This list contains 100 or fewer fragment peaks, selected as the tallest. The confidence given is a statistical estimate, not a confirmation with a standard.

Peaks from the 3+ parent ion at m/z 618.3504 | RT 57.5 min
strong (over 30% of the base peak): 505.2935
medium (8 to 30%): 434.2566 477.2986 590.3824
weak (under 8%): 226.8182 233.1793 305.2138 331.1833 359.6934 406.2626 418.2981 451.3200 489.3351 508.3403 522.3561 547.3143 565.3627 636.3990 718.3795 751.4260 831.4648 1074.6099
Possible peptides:
1. (tmtpro)-GANNGLASLDAGGK(tmtpro) (0.90)
Mods: a TMTpro tag on the N-terminus and a TMTpro tag on K14; Mass error: -0.3 ppm; Explained intensity: 10%; Cleavages seen: 8 of 13; From protein: Cell wall surface anchor family protein (Bd2439, Q6MKF5); Residues: 308-321; Taxon: Bdellovibrio bacteriovorus; Precursor neutral mass: 1852.029 Da
Peak labels:
b5: 718.38
tag ion: 305.21
y3: 565.36
y1: 451.32
y5: 751.43
y4: 636.40
b3: 547.31
b6: 831.46
y2: 508.34

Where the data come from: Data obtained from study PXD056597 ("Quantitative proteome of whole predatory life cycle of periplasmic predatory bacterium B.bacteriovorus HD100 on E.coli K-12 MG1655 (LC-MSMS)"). Source organism: Bdellovibrio bacteriovorus HD100. Recorded for this sample: strain: HD100 and K-12 MG1655; material: cell pellet; genotype: wild type; medium: Ca/HEPES buffer. The digesting enzyme was trypsin. For these measurements the instrument was Orbitrap Fusion Lumos.